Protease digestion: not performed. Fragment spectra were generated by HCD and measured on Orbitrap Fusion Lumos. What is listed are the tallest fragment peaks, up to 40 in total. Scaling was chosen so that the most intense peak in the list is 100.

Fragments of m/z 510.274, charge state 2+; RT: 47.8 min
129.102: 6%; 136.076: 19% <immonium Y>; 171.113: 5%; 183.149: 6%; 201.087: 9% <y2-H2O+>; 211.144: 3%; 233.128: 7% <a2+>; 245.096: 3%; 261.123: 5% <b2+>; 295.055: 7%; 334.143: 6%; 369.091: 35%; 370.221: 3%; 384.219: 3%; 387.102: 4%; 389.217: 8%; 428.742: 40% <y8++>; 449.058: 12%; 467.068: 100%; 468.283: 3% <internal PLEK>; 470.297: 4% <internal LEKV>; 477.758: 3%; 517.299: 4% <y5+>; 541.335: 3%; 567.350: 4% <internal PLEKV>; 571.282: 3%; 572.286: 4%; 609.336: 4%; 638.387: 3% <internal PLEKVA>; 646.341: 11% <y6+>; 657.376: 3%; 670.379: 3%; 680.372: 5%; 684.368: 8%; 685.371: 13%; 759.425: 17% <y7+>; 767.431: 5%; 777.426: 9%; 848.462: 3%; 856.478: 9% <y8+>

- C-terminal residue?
  Alanine [A].

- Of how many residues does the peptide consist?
  It contains 9 residues.

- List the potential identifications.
  YPLEKVAEA (confidence 99%)

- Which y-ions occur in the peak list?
  y5, y6, y7 and y8.

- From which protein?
  Quinone oxidoreductase (CRYZ, Q08257), residues 303 to 311.